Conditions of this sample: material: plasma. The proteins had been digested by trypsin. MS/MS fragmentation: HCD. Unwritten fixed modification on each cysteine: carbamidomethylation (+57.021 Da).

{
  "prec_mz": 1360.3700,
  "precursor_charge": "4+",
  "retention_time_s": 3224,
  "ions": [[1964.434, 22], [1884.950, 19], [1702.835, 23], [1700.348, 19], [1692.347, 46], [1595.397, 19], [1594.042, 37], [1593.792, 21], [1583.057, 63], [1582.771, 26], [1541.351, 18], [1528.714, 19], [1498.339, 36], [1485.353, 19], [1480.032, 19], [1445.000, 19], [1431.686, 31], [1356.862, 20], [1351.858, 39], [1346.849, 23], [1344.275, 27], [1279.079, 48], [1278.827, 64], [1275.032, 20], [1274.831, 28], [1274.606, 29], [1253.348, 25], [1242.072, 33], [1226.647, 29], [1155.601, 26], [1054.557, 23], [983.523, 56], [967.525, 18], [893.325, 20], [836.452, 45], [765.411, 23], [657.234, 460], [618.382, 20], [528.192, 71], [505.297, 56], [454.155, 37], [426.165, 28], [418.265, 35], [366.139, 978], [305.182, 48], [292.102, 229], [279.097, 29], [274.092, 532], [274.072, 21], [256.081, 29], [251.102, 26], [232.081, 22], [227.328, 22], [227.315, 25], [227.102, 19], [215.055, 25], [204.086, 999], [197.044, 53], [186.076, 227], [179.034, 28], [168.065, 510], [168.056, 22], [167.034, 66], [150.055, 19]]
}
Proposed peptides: unassigned
Neutral mass: 5437.451 Da